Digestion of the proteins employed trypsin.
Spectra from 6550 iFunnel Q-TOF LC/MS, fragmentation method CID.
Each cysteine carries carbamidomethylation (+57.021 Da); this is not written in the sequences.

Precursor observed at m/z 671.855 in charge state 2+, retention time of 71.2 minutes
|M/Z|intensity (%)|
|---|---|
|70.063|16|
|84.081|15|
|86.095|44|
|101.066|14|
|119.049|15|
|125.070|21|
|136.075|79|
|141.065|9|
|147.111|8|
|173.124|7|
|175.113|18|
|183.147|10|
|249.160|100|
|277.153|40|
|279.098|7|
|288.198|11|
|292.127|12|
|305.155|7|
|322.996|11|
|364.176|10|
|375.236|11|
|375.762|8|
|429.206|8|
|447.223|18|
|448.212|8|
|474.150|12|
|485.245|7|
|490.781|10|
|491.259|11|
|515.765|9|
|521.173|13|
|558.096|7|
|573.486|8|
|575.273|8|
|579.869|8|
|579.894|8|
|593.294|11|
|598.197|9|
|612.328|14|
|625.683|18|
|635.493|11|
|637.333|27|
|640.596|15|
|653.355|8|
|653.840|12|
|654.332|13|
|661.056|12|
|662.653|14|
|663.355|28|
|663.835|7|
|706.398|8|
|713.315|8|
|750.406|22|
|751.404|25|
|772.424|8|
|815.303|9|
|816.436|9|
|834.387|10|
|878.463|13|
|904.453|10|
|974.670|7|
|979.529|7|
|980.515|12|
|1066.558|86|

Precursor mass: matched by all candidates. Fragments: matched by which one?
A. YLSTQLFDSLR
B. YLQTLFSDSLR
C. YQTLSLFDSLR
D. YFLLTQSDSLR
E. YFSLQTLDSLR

A, peptide YLSTQLFDSLR.

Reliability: 99%
Ions assigned: immonium L/I (86.095); immonium Y (136.075); a2 (249.160); b2 (277.153); y2 (288.198); y3 (375.236); b4-H2O (447.223); b5-H2O (575.273); b5 (593.294); y5 (637.333); y6 (750.406); y7 (878.463); y8 (979.529); y9 (1066.558)